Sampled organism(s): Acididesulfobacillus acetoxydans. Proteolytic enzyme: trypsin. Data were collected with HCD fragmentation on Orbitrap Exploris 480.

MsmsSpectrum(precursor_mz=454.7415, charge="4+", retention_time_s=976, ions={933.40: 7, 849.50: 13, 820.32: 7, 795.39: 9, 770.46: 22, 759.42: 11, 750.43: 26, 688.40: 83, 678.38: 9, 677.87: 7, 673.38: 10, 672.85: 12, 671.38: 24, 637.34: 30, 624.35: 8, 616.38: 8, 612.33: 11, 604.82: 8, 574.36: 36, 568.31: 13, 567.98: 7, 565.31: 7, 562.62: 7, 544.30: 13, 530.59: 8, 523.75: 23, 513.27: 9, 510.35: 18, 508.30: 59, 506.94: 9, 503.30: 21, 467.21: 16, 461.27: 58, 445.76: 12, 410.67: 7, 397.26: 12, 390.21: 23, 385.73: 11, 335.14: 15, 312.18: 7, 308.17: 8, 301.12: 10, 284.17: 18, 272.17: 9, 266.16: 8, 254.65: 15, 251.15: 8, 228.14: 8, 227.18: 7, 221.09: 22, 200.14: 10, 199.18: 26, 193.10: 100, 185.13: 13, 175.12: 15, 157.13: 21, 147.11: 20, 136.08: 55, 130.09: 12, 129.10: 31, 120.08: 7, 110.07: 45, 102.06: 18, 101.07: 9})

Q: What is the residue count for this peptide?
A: Residue count: 15.

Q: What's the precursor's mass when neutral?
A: From (m/z − 1.00728) × 4 we get 1814.937 Da.

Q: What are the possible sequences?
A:
#1 ILNMHGHENPYLLHK | 0.99

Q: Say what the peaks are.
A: 102.06 (imm E), 110.07 (imm H), 129.10 (y1-18), 130.09 (y1-17), 136.08 (imm Y), 147.11 (y1), 199.18 (a2), 227.18 (b2), 266.16 (y2-18), 284.17 (y2), 385.73 (y6(2+)), 397.26 (y3), 510.35 (y4), 523.75 (b9(2+)), 530.59 (y13(3+)), 624.35 (int. PYLLH), 672.85 (y11(2+)), 770.46 (y6), 795.39 (y13(2+))
Another precursor seems to contribute: LGQDVVIEPVHR (3+), giving 175.12 (y1), 312.18 (y2), 508.30 (y4), 513.27 (b5), 750.43 (y6), 849.50 (y7)